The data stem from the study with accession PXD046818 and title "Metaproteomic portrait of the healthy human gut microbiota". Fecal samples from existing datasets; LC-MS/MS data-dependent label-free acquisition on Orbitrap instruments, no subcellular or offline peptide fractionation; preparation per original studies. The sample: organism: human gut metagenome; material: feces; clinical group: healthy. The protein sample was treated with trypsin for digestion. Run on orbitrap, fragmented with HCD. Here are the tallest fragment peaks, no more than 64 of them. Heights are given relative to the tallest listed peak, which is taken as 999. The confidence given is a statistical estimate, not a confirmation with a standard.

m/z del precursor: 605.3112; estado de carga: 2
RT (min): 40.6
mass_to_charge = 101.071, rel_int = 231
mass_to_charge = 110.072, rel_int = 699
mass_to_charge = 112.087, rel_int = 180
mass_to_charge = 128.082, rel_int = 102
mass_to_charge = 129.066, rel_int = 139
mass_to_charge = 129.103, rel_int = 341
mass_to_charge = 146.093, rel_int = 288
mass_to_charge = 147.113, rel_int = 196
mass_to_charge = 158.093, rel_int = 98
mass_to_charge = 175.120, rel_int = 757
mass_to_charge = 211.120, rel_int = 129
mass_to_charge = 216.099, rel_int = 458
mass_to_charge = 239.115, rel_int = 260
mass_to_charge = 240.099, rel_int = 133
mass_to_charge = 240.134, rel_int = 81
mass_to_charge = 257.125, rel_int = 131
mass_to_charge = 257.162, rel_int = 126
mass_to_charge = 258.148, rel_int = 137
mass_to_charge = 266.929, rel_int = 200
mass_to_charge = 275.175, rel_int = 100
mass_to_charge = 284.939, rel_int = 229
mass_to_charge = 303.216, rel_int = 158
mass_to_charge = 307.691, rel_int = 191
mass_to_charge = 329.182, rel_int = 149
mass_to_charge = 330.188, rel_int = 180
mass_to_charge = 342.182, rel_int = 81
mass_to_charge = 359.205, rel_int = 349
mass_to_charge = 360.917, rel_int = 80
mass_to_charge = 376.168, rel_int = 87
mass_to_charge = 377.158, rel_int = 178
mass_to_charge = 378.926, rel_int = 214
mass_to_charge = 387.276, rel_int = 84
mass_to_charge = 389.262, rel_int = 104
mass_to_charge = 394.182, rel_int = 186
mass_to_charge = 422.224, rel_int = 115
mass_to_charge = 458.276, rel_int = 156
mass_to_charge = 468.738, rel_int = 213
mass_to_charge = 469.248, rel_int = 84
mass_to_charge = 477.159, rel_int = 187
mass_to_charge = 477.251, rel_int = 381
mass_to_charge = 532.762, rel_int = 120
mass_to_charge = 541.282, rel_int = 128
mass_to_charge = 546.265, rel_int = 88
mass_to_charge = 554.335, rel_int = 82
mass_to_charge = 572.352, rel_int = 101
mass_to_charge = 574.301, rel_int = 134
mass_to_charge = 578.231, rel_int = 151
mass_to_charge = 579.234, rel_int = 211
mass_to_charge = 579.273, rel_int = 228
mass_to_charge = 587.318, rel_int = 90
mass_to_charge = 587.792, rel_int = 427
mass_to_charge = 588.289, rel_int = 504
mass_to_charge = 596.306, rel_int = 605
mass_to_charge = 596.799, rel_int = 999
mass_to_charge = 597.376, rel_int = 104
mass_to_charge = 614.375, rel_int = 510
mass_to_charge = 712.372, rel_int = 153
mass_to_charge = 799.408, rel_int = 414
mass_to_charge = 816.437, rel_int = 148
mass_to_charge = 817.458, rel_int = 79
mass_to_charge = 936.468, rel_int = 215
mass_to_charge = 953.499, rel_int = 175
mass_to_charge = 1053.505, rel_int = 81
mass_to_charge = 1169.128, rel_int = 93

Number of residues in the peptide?
Its length is 10 residues.

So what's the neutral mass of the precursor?
Taking the proton mass 1.00728 off the m/z and then multiplying by 2 gives 1208.608 Da.

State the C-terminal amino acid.
Arginine [R].

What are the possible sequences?
QQHSDVRPSR, 0.98

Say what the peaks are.
101.071 is a1+, 110.072 is H immonium, 112.087 is R-NH3 immonium, 158.093 is y1-NH3+, 175.120 is y1+, 239.115 is b2-H2O+, 240.099 is b2-NH3+, 257.125 is b2+, 307.691 is y5++, 342.182 is y3-NH3+, 359.205 is y3+, 377.158 is b3-NH3+, 394.182 is b3+, 468.738 is y8-NH3++, 477.251 is y8++, 532.762 is y9-NH3++, 541.282 is y9++, 578.231 is b5-H2O+, 596.306 is prec-H2O++, 596.799 is prec-NH3++, 614.375 is y5+, 712.372 is y6-NH3+, 799.408 is y7-NH3+, 816.437 is y7+, 936.468 is y8-NH3+, 953.499 is y8+